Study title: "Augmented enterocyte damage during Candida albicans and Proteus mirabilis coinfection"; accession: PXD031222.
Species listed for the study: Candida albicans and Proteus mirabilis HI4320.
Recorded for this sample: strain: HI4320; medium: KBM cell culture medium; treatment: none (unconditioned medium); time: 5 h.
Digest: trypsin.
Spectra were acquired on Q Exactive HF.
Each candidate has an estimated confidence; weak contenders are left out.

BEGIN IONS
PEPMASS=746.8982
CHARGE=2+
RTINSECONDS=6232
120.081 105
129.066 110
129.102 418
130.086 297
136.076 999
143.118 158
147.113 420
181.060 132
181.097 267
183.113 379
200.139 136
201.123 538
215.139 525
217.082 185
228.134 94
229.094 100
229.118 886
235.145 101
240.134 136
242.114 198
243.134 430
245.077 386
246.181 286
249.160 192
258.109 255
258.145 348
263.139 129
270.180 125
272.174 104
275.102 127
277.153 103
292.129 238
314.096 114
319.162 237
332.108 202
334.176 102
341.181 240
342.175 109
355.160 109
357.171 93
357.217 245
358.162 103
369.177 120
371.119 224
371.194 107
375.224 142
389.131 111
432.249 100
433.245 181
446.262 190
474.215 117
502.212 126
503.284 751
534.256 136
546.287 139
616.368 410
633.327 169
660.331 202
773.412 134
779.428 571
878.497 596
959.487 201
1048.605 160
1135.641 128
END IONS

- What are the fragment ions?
  129.066 int GA | 129.102 y1-H2O | 130.086 y1-NH3 | 136.076 Imm-Y | 147.113 y1 | 201.123 a2 | 217.082 int ES | 229.118 b2 | 235.145 int VY-CO | 240.134 int SGI-H2O | 245.077 int DE | 246.181 y2 | 249.160 int YI-CO | 258.109 int GAE | 258.145 int SGI | 263.139 int VY | 270.180 int GIV | 277.153 int YI | 314.096 int DES-H2O | 332.108 int DES | 334.176 int YIG | 357.217 y3-H2O | 358.162 b3 | 371.194 int IGAE | 375.224 y3 | 389.131 int DESG | 433.245 int GIVY | 446.262 y4 | 502.212 b5 | 503.284 y5 | 616.368 y6 | 779.428 y7 | 878.497 y8 | 1048.605 y10 | 1135.641 y11

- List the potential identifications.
  - LDESGIVYIGAEVK	high
Looks chimeric with: LEYQWINNIGDK, charge 2, m/z 746.88; its peaks: 243.134 b2 | 319.162 y3 | 432.249 y4 | 534.256 b4 | 546.287 y5 | 660.331 y6 | 773.412 y7